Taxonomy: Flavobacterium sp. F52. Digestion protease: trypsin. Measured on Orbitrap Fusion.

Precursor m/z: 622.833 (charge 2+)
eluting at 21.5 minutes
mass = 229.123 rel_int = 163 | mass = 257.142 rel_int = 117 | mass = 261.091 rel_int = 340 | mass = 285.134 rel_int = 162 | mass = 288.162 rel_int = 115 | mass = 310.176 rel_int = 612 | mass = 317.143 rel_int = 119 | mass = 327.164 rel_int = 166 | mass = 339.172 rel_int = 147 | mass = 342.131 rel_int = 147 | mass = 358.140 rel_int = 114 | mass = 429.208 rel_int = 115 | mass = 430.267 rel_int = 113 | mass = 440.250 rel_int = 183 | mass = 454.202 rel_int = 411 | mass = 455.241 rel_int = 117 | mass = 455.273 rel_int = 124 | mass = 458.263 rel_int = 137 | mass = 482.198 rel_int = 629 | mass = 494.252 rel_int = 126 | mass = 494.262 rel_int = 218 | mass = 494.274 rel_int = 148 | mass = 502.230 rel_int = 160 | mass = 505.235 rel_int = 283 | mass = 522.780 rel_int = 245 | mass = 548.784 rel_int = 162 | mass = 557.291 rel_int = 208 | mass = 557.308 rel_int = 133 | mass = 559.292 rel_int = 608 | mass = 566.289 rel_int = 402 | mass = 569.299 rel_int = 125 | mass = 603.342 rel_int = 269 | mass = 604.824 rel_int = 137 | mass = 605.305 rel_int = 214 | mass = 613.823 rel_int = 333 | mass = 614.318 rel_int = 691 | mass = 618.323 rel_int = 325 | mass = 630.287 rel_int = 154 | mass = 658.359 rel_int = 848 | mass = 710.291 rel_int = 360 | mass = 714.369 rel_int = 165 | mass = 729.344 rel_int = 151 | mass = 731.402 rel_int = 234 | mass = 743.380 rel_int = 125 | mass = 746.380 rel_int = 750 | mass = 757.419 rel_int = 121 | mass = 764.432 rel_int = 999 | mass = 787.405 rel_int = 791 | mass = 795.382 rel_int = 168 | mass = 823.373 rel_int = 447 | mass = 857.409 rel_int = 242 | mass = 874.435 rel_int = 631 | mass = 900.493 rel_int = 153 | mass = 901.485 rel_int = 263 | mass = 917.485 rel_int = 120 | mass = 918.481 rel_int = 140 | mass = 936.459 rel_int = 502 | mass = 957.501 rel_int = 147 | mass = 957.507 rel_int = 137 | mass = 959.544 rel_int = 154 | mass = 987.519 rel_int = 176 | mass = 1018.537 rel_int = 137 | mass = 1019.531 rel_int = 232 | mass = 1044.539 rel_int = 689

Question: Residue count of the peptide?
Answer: Peptide length = 12 residues.

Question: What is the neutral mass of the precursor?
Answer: The expression (m/z − 1.00728) × 2 evaluates to 1243.651 Da.

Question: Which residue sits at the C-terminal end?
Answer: R, arginine.

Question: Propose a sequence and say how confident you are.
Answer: TVSGLEVGNNVR
Conf.: 0.99
Alternatives: -

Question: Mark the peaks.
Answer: y5 559.292 | y6 658.359 | y7 787.405 | y8 900.493 | y9 957.507 | y10 1044.539 | y10^2 522.780 | b5 458.263 | b8 743.380 | b4-H2O 327.164 | b5-H2O 440.250 | b6-H2O 569.299 | a5 430.267 | precursor-H2O^2 613.823 | precursor-NH3^2 614.318

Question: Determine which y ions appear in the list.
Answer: y5, y6, y7, y8, y9 and y10.

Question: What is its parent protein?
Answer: Organic solvent ABC transporter substrate-binding protein (NU08_2825, A0A444VX95, Flavobacterium anhuiense), residues 48 to 59; number of other genes with the same peptide: 1.